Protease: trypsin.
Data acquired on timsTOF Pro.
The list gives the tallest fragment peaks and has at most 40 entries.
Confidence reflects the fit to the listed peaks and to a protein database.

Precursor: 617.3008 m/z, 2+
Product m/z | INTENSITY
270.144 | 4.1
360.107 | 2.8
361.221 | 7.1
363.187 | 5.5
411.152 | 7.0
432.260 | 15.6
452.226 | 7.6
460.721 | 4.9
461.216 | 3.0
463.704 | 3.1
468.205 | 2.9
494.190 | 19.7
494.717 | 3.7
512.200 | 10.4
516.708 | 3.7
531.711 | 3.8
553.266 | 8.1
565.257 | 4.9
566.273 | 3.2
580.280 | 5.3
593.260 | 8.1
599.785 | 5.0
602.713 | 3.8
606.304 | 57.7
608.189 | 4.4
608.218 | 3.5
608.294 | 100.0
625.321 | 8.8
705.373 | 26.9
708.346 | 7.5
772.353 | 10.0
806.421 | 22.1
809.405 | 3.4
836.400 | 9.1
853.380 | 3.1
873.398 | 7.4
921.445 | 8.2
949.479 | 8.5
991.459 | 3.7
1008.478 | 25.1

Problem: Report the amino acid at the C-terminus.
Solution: Arginine, written R.

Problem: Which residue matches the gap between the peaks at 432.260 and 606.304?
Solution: The peaks are 174.044 apart, matching cysteine (C) with propionamide with residue mass 174.046.

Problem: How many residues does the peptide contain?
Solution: Residue count: 11.

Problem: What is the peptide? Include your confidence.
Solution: QPSDTVC[+71.0371]ASVR
Conf.: 99%
Runners-up: nothing close

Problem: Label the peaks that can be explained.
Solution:
608.294,prec-H2O++
606.304,y_5+
705.373,y_6+
1008.478,y_9+
806.421,y_7+
432.260,y_4+
512.200,b_5-NH3+
921.445,y_8+
553.266,y_10++
452.226,y_8-H2O++
361.221,y_3+
411.152,b_4-NH3+
991.459,y_9-NH3+

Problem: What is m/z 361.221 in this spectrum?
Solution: mz=361.221; ion=y_3+; description=the last 3 residues (SVR), charge 1+

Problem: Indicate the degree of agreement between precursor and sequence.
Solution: Since the calculated m/z is 617.2982, the error works out to +4.1 ppm.

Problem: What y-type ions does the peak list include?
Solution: y3, y4, y5, y6, y7, y8, y9 and y10.